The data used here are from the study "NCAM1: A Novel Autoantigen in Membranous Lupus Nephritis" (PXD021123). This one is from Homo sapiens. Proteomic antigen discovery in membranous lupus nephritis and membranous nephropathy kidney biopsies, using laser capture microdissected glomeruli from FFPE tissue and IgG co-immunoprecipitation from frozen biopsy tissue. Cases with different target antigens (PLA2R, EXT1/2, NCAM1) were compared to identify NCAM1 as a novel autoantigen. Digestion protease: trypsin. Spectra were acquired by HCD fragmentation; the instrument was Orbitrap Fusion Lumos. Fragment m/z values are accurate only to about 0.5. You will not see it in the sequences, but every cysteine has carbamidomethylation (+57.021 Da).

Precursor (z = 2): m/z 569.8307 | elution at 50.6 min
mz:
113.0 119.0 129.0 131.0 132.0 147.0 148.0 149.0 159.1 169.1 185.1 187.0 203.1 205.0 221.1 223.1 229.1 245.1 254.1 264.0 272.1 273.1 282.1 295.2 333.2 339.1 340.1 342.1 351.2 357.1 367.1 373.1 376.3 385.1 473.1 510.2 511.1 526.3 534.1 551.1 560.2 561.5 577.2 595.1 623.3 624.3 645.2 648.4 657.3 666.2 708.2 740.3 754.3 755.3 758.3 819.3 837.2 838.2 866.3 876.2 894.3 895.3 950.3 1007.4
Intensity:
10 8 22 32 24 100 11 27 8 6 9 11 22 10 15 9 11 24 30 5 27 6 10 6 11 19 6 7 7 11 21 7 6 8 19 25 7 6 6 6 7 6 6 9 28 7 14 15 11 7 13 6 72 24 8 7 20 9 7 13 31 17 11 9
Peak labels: y1 132.0; y2 245.1; y3 376.3; y4 473.1; y5 560.2; y6 657.3; y7 754.3; b3 272.1; b4 385.1; b7 666.2; b9 894.3; b3-H2O 254.1; b4-H2O 367.1; b7-H2O 648.4; a4 357.1; a9 866.3; y7 M+1 755.3; b9 M+1 895.3
Proposed peptide: LGTLPPSPMLL
Match probability: 99%
Competing matches: none found
Formula: C53H91N11O14S | Theoretical neutral mass: 1137.6468 Da | Mass error: +0.1 ppm | Bond coverage: 8 of 10 | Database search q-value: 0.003 | Protein: Tubulointerstitial nephritis antigen (TINAG, Q9UJW2) | Position in protein: 192-202 | Protein's organism: Homo sapiens | Order taken from the database: L1-T3